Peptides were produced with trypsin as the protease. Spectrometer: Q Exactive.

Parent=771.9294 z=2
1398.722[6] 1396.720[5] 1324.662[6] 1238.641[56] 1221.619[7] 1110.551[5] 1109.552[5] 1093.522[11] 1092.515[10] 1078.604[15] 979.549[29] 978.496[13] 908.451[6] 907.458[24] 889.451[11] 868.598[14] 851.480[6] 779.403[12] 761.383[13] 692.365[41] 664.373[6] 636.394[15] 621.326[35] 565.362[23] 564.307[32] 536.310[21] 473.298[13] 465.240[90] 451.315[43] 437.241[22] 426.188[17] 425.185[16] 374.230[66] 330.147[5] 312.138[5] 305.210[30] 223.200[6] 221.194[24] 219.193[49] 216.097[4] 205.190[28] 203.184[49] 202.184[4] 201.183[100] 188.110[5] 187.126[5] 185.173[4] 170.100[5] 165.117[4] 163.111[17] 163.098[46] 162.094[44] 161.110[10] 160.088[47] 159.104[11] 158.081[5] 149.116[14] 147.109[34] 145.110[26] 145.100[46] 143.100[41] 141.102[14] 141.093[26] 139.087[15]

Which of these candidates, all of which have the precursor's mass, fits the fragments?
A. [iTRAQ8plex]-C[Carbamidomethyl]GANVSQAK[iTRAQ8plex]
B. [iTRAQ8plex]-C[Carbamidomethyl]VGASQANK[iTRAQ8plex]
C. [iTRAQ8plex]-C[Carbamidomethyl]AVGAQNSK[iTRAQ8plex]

B
Matching b and y ions: 3 for A, 13 for B and 5 for C.

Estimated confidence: firm
Fragment assignments: 216.097 (int(GAS)), 305.210 (whole tag), 437.241 (a(1)), 451.315 (y(1)), 465.240 (b(1)), 536.310 (a(2)), 564.307 (b(2)), 565.362 (y(2)), 621.326 (b(3)), 636.394 (y(3)), 664.373 (a(4)), 692.365 (b(4)), 761.383 (b(5)-H2O), 779.403 (b(5)), 851.480 (y(5)), 889.451 (b(6)-H2O), 907.458 (b(6)), 978.496 (b(7)), 979.549 (y(7)), 1078.604 (y(8)), 1092.515 (b(8)), 1093.522 (b(8) isotope)